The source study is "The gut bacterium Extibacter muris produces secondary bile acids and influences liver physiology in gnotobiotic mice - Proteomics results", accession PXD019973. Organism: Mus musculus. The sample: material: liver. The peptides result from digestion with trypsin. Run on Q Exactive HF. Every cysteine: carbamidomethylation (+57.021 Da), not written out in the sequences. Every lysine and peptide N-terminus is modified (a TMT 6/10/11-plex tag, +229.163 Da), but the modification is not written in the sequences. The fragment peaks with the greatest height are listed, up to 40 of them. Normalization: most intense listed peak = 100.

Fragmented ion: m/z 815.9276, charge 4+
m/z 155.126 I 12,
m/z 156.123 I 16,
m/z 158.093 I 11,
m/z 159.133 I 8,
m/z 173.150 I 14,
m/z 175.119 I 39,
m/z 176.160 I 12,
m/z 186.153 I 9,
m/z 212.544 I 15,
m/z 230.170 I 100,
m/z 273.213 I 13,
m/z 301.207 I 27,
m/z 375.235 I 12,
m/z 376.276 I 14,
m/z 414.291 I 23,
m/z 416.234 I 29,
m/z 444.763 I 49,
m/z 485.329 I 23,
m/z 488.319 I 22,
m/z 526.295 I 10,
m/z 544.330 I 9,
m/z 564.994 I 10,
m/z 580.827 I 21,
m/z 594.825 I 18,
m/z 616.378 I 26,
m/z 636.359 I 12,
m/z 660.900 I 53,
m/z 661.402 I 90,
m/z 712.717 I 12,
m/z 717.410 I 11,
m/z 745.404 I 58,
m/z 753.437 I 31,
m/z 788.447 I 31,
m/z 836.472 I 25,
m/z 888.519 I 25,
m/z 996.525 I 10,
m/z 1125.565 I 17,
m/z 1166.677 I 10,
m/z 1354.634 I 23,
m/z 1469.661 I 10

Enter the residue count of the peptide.
21 residues long.

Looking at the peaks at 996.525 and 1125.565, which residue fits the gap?
The residue mass of glutamate (E) is 129.043, which matches the gap of 129.040.

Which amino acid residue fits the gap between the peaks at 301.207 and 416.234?
The gap is 115.027, which matches aspartate (D), residue mass 115.027.

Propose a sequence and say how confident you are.
ADKDYHFKVDNDENEHQLSLR
Conf.: confident

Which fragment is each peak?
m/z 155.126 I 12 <?>,
m/z 156.123 I 16 <?>,
m/z 158.093 I 11 <y1-17>,
m/z 159.133 I 8 <?>,
m/z 173.150 I 14 <?>,
m/z 175.119 I 39 <y1>,
m/z 176.160 I 12 <?>,
m/z 186.153 I 9 <?>,
m/z 212.544 I 15 <?>,
m/z 230.170 I 100 <whole tag>,
m/z 273.213 I 13 <a1>,
m/z 301.207 I 27 <b1>,
m/z 375.235 I 12 <y3>,
m/z 376.276 I 14 <?>,
m/z 414.291 I 23 <?>,
m/z 416.234 I 29 <b2>,
m/z 444.763 I 49 <b4^2>,
m/z 485.329 I 23 <?>,
m/z 488.319 I 22 <y4>,
m/z 526.295 I 10 <b5^2>,
m/z 544.330 I 9 <?>,
m/z 564.994 I 10 <b8^3>,
m/z 580.827 I 21 <?>,
m/z 594.825 I 18 <b6^2>,
m/z 616.378 I 26 <y5>,
m/z 636.359 I 12 <b10^3>,
m/z 660.900 I 53 <?>,
m/z 661.402 I 90 <?>,
m/z 712.717 I 12 <b12^3>,
m/z 717.410 I 11 <?>,
m/z 745.404 I 58 <?>,
m/z 753.437 I 31 <y6>,
m/z 788.447 I 31 <?>,
m/z 836.472 I 25 <?>,
m/z 888.519 I 25 <b4>,
m/z 996.525 I 10 <y8>,
m/z 1125.565 I 17 <y9>,
m/z 1166.677 I 10 <?>,
m/z 1354.634 I 23 <y11>,
m/z 1469.661 I 10 <y12>

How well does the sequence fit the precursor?
Compared with the calculated m/z (815.9280), the error amounts to -0.5 ppm.